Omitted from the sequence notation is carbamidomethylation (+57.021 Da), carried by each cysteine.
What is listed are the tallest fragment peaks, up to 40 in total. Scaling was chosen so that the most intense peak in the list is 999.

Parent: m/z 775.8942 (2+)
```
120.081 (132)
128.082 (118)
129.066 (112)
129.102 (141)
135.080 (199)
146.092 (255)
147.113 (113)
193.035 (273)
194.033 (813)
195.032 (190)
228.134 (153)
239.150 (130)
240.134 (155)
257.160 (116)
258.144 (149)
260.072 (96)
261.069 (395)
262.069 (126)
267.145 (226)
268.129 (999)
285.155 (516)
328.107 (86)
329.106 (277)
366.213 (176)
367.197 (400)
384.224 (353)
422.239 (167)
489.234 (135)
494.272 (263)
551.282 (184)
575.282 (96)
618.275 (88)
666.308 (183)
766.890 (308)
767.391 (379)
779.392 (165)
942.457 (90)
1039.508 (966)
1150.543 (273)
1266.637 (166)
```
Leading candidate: QK[+27.9949]VQPYLDEFQK, 90%
Modifications: formylation on K2
Theoretical neutral mass: 1549.7777 Da
Matched intensity: 68%
Bonds covered: 9 of 11
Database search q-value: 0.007
Measured neutral mass: 1549.774 Da
Peaks accounted for:
- 120.081: F immonium
- 129.102: y1-18
- 147.113: y1
- 228.134: int(VQ)
- 257.160: a2
- 258.144: y2-17
- 267.145: b2-18
- 268.129: b2-17
- 285.155: b2
- 366.213: b3-18
- 367.197: b3-17
- 384.224: b3
- 422.239: y3
- 489.234: int(PYLD)
- 494.272: b4-18
- 551.282: y4
- 575.282: y9-18^2
- 618.275: int(PYLDE)
- 666.308: y5
- 766.890: precursor-18^2
- 767.391: precursor-18^2 isotope
- 779.392: y6
- 942.457: y7
- 1039.508: y8
- 1150.543: y9-17
- 1266.637: y10

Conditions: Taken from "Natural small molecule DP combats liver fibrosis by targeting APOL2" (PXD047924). The sample is from Homo sapiens. Experimental condition: strain: LX-2; material: hepatic stellate cells (live-cell labeling); comparison: 10 µM DP-PT probe versus no-probe control. Protease used: trypsin. Instrument: Q Exactive, HCD.